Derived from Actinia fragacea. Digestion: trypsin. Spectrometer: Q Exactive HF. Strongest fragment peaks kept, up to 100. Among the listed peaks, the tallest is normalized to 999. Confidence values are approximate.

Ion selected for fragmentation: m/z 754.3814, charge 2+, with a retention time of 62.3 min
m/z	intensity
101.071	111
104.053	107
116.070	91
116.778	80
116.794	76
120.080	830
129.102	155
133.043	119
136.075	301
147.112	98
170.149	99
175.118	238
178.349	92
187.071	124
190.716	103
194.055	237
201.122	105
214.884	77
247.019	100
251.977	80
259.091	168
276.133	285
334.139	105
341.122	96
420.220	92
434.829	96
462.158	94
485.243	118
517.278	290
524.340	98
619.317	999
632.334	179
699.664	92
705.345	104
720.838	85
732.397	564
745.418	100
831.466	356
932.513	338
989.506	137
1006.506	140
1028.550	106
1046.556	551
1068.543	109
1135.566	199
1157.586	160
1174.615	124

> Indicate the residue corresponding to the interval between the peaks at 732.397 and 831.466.
Gap 99.069: valine (V), residue mass 99.068.

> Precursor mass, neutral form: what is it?
Subtract 1.00728 from the m/z and multiply the result by 2: 1506.748 Da.

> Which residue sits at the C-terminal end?
R, that is, arginine.

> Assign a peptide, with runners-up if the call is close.
1. DAFQNTVLPAFER (very strong)

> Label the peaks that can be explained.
{"619.317": "y5+", "120.080": "immonium F", "732.397": "y6+", "1046.556": "y9+", "831.466": "y7+", "932.513": "y8+", "276.133": "int. FQ", "175.118": "y1+", "1157.586": "y10-NH3+", "1174.615": "y10+", "187.071": "b2+", "101.071": "immonium Q", "1028.550": "y9-H2O+", "334.139": "b3+", "201.122": "int. TV"}

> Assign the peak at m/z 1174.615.
The ion at m/z 1174.615 is y10+, corresponding to the last 10 residues (QNTVLPAFER), charge 1+.

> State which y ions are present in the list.
y1, y5, y6, y7, y8, y9 and y10.